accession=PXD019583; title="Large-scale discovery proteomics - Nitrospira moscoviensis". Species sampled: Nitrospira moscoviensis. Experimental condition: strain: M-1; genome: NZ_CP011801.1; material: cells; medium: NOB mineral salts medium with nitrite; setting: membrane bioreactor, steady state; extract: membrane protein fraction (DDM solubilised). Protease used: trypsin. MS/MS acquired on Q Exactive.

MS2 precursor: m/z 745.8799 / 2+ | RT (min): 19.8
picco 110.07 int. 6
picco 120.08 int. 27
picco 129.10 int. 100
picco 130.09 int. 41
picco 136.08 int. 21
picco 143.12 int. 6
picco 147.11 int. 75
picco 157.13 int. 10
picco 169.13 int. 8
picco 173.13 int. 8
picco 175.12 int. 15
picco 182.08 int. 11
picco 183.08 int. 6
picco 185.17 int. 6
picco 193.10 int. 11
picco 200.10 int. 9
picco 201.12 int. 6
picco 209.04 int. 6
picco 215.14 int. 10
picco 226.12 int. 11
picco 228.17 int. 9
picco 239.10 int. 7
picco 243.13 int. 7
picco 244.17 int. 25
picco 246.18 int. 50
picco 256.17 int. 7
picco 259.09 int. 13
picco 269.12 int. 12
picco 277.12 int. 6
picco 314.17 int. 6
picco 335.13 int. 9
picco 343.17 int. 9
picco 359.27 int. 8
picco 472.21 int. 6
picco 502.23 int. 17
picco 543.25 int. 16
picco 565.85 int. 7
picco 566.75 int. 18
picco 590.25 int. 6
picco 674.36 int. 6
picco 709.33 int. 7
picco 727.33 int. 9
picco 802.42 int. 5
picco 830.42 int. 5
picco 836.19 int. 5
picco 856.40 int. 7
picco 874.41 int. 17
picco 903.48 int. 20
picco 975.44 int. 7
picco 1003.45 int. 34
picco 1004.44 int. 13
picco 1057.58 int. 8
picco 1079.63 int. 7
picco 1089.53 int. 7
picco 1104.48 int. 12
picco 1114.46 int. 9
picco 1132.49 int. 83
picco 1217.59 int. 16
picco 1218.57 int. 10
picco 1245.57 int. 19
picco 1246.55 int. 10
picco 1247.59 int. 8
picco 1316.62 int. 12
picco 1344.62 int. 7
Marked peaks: {"y1": 147.11, "y2": 246.18, "y3": 359.27, "b3": 343.17, "b4": 472.21, "b5": 543.25, "b7": 727.33, "b8": 874.41, "b9": 1003.45, "b9++": 502.23, "b10": 1132.49, "b10++": 566.75, "b11": 1245.57, "y1-H2O": 129.10, "y1-NH3": 130.09, "y2-H2O": 228.17, "b7-H2O": 709.33, "b8-H2O": 856.40, "a11": 1217.59, "internal EI-CO": 215.14, "internal EI": 243.13, "internal EE": 259.09, "internal FE": 277.12, "immonium F": 120.08}
Ranking:
1) EGREAPSFEEIVK - 0.99
Modified residues: none; Elemental formula: C65H103N17O23; Theoretical neutral mass: 1489.7413 Da; Protein: Putative dihem cytochrome c (NITMOv2_3642, A0A0K2GGR8); Position in protein: 283-295; Protein's organism: Nitrospira moscoviensis; Order not shown by the fragments: E1-R3, P6-S7